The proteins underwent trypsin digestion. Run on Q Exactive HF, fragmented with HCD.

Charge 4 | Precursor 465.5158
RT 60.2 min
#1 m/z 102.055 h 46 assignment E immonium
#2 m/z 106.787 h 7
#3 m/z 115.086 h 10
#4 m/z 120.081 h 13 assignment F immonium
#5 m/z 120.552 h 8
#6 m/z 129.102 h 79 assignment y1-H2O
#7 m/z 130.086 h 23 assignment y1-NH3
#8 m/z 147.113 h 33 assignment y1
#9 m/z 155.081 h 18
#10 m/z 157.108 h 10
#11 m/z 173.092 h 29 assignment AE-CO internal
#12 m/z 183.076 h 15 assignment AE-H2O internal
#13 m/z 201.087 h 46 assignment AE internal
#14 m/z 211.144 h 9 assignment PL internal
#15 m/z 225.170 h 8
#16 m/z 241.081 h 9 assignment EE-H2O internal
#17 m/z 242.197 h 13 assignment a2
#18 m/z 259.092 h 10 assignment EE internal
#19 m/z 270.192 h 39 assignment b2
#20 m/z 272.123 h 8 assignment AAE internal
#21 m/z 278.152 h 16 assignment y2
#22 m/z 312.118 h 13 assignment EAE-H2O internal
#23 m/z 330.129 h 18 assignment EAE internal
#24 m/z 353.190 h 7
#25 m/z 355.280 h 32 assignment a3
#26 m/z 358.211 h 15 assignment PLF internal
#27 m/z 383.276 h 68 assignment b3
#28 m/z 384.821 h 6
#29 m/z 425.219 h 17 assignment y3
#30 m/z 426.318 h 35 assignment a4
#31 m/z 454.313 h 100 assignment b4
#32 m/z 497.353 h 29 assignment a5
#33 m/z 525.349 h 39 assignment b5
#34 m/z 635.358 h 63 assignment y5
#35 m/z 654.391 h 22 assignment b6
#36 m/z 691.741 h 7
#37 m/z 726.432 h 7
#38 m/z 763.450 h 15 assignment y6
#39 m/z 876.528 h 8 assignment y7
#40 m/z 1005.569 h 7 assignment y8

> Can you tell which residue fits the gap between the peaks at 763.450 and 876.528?
A residue mass of 113.084, that of leucine or isoleucine (L/I), matches the observed gap of 113.078.

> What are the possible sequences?
RLLAAEAEELKPLFMK
Chance of being right: 0.99

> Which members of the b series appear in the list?
b2, b3, b4, b5 and b6.

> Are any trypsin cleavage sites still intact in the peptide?
Yes: after R1 (1 in all).

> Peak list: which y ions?
y1, y2, y3, y5, y6, y7 and y8.

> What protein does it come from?
Sterol O-acyltransferase 1 (Soat1, Q61263), residues 42 to 57.